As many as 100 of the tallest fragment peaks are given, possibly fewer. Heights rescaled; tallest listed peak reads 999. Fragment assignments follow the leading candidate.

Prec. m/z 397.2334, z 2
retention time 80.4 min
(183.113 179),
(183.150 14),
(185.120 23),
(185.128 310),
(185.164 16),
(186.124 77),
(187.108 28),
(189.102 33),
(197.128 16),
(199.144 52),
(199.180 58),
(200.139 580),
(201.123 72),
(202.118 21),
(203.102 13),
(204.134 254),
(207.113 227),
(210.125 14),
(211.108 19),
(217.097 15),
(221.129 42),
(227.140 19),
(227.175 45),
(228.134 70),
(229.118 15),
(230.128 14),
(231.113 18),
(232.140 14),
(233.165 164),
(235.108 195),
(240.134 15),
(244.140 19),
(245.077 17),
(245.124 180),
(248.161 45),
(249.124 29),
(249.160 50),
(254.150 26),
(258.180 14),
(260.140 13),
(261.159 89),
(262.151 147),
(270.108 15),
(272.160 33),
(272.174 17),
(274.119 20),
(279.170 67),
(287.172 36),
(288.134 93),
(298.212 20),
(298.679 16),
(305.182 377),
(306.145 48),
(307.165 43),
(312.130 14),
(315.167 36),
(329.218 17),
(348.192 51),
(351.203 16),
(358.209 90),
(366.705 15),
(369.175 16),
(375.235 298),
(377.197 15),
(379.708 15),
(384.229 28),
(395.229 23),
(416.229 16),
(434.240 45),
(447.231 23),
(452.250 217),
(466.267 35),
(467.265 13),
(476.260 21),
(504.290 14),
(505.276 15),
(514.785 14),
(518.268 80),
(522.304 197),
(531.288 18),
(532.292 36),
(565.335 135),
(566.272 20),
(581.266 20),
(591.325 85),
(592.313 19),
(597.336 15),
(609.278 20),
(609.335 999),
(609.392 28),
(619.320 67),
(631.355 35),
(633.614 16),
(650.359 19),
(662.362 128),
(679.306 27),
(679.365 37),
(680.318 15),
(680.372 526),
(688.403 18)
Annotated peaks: {"262.15": "y2 +SR", "375.24": "y3 +I", "522.30": "y4 +F", "609.34": "y5 +S", "680.37": "y6 +A", "185.13": "b2 +LA", "272.16": "b3 +S", "244.14": "y2-H2O", "245.12": "y2-NH3", "358.21": "y3-NH3", "504.29": "y4-H2O", "505.28": "y4-NH3", "591.33": "y5-H2O", "592.31": "y5-NH3", "662.36": "y6-H2O", "254.15": "b3-H2O", "183.11": "internal-IS-H2O", "201.12": "internal-IS", "207.11": "internal-SF-CO", "217.10": "internal-SF-H2O", "233.17": "internal-FI-CO", "235.11": "internal-SF", "261.16": "internal-FI", "288.13": "internal-ASF-H2O", "306.15": "internal-ASF", "348.19": "internal-SFI"}
Best match: LASFISR [99%]
Mods: none | Chemical formula: C36H60N10O10 | Calculated monoisotopic mass: 792.4494 Da | Protein match: UvrABC system protein A (uvrA2, Q8KF05) | Position in protein: 827-833 | Protein's organism: Chlorobaculum tepidum | Order taken from the database: S6-R7

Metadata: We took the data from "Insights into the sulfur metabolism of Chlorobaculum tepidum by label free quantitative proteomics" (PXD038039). Origin (species): Chlorobaculum tepidum TLS. The sample: material: whole cell lysate; time: 20 hours post incubation. Digestion was done with trypsin. These are HCD spectra.